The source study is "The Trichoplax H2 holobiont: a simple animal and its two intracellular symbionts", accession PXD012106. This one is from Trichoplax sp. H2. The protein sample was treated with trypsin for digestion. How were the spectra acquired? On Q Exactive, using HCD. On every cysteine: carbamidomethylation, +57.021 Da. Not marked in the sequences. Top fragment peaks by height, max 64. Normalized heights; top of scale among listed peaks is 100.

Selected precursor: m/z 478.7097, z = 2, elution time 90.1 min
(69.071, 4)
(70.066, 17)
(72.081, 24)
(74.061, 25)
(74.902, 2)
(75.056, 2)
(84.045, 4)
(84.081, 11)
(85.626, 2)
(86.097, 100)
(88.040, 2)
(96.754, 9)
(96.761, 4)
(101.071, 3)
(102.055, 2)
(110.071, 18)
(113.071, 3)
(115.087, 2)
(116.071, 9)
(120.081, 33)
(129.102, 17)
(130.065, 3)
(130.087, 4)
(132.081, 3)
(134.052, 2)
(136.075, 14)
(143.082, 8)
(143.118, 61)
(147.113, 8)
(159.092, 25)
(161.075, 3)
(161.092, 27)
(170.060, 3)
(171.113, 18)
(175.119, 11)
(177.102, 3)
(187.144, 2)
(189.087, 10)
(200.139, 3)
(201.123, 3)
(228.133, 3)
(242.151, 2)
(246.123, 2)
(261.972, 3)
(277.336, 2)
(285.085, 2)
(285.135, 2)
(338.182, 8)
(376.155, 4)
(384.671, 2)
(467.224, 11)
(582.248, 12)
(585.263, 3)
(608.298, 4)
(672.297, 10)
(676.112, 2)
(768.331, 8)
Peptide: TSWDEYR
Estimated confidence: high
Elemental formula: C42H57N11O15
Calculated monoisotopic mass: 955.4036 Da
Mass error: +1.3 ppm
Intensity explained: 28%
Cleavages seen: 5 of 6
Residues the ladder does not order: T1-S2
Peak identities: 74.061 -> a1+ | 84.045 -> immonium E-H2O | 88.040 -> immonium D | 102.055 -> immonium E | 136.075 -> immonium Y | 159.092 -> immonium W | 161.092 -> a2+ | 175.119 -> y1+ | 189.087 -> b2+ | 338.182 -> y2+ | 376.155 -> y5-NH3++ | 384.671 -> y5++ | 467.224 -> y3+ | 582.248 -> y4+ | 768.331 -> y5+